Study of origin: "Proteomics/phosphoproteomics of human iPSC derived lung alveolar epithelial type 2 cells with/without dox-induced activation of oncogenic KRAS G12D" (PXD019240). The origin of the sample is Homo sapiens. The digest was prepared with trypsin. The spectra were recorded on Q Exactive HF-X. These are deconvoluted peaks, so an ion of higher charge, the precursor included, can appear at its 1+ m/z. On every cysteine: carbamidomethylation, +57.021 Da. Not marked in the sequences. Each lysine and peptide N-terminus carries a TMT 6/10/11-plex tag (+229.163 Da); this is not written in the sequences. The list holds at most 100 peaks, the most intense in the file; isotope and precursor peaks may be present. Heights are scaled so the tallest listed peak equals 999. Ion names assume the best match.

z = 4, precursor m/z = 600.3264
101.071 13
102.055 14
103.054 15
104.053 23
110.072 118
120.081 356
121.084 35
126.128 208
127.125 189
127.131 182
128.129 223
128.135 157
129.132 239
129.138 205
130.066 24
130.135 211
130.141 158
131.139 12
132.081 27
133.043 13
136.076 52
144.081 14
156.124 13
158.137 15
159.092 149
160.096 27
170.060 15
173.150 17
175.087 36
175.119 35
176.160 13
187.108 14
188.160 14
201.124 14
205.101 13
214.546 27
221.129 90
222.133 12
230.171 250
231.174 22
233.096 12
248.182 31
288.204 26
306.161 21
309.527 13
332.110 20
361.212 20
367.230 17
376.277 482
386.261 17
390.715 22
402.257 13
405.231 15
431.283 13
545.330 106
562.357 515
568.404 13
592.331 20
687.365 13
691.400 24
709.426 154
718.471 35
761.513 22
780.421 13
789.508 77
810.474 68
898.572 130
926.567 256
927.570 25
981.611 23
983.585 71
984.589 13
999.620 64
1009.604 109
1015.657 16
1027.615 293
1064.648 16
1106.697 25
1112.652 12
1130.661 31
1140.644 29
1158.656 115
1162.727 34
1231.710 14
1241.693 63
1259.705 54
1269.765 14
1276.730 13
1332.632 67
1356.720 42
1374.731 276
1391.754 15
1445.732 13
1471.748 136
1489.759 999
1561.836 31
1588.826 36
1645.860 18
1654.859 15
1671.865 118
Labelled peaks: 376.277 y1 +K, 562.357 y2 +W, 709.426 y3 +F, 810.474 y4 +T, 361.212 b1 +M, 718.471 b2 +K, 789.508 b3 +A, 926.567 b4 +H, 309.527 b4^3, 1027.615 b5 +T, 1158.656 b6 +M, 1259.705 b7 +T, 1374.731 b8 +D, 1489.759 b9 +D, 1588.826 b10 +V, 545.330 y2-NH3, 1009.604 b5-H2O, 1140.644 b6-H2O, 1241.693 b7-H2O, 1356.720 b8-H2O, 1471.748 b9-H2O, 1671.865 b11-H2O, 761.513 a3, 898.572 a4, 999.620 a5, 1130.661 a6, 1231.710 a7, 201.124 internal VT, 205.101 internal TM-CO, 233.096 internal TM, 332.110 internal TDD, 104.053 M immonium, 110.072 H immonium, 120.081 F immonium, 159.092 W immonium, 230.171 whole tag, 126.128 reporter, 127.125 reporter, 127.131 reporter, 128.129 reporter, 128.135 reporter, 129.132 reporter, 129.138 reporter, 130.135 reporter, 130.141 reporter, 131.139 reporter, 121.084 F immonium iso1, 160.096 W immonium iso1, 231.174 whole tag iso1, 927.570 b4 iso1
Best candidate: MKAHTMTDDVTFWK (99%)
Chemical formula: C100[13C]12H175N22[15N]3O28S2
Calculated mass: 2397.2793 Da
Precursor error: -1.2 ppm
Explained intensity: 86%
Bonds covered: 13 of 13
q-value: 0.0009
Source protein: Clathrin heavy chain 1 (CLTC, Q00610)
Species: Homo sapiens
Residues whose order the peaks leave open: none